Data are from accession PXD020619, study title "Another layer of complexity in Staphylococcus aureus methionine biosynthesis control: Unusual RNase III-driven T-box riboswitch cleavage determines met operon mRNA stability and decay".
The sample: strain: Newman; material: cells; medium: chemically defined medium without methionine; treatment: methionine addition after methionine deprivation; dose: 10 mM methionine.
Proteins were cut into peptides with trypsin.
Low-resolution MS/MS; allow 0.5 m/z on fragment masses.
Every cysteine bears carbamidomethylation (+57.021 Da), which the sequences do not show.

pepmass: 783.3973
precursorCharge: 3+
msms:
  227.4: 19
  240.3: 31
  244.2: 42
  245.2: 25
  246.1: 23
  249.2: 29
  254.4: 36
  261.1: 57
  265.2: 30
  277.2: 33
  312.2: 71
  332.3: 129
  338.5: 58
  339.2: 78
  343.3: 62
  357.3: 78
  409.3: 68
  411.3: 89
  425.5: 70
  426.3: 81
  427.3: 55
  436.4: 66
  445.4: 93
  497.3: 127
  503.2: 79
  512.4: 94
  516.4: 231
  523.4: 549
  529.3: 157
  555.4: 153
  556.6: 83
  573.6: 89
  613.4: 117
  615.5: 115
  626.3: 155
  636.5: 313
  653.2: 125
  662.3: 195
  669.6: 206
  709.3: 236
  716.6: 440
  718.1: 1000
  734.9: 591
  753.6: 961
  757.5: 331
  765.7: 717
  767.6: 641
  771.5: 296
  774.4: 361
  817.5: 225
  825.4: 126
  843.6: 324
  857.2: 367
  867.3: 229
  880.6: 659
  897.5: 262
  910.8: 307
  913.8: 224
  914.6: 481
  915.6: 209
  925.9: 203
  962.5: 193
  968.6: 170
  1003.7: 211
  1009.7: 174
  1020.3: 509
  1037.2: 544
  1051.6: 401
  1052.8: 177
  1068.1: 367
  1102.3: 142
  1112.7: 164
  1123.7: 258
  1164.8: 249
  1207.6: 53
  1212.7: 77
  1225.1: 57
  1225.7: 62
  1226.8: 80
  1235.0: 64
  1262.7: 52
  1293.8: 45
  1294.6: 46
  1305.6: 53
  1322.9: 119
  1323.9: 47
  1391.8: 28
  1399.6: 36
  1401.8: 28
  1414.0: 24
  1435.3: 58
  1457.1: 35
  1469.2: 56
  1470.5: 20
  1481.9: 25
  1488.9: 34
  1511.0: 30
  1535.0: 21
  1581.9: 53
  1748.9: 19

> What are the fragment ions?
343.3	b3
409.3	y3
497.3	b10-H2O++
512.4	b5-NH3
523.4	y4
529.3	b5
613.4	b12++
636.5	y5
669.6	y11++
718.1	y12++
734.9	b14++
753.6	y13++
767.6	y6
825.4	b8-H2O
843.6	b8
857.2	b16++
867.3	y15++
880.6	y7
897.5	b9-NH3
910.8	y16++
913.8	b17++
914.6	b9
915.6	b9 M+1
1003.7	y18++
1009.7	y8
1020.3	b19++
1112.7	b11
1123.7	y9
1207.6	b12-H2O
1225.7	b12
1488.9	y13-NH3
1581.9	b15

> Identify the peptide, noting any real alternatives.
1) VDQGESLNAPTLNEIMLNVYK | 99%

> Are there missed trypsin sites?
There are none.